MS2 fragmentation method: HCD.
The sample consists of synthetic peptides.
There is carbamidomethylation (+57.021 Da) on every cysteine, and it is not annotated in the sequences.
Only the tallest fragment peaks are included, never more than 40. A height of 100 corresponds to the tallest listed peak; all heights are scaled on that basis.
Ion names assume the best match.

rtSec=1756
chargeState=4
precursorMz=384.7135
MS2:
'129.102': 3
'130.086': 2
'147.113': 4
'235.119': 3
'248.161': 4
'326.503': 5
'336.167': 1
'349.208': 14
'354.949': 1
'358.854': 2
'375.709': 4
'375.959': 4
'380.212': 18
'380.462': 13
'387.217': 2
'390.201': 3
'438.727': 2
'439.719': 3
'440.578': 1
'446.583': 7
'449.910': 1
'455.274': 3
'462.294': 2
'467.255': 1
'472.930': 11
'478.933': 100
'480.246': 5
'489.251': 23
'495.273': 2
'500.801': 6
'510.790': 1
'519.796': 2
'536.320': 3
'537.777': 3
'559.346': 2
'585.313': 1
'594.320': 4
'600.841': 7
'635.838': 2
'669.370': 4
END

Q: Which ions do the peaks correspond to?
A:
| m/z | ion |
|---|---|
| 147.11 | y1 +K |
| 248.16 | y2 +T |
| 349.21 | y3 +T |
| 462.29 | y4 +L |
| 559.35 | y5 +P |
| 500.80 | y8^2 +WRV |
| 536.32 | y9^2 +A |
| 600.84 | y10^2 +E |
| 669.37 | y11^2 +H |
| 446.58 | y11^3 |
| 478.93 | y12^3 +P |
| 336.17 | b3 +TPH |
| 439.72 | b7^2 |
| 489.25 | b8^2 +V |
| 326.50 | b8^3 |
| 537.78 | b9^2 +P |
| 358.85 | b9^3 |
| 594.32 | b10^2 +L |
| 129.10 | y1-H2O |
| 130.09 | y1-NH3 |
| 480.25 | b8-H2O^2 |
| 585.31 | b10-H2O^2 |
| 635.84 | b11-H2O^2 |
| 380.21 | parent-H2O^4 |
| 235.12 | int. PH |
| 380.46 | parent-H2O^4+i |

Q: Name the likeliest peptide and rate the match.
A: TPHEAWRVPLTTK
Match confidence: 99%

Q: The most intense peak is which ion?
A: Assignment for m/z 478.933: y12^3, i.e. the last 12 residues (PHEAWRVPLTTK), charge 3+.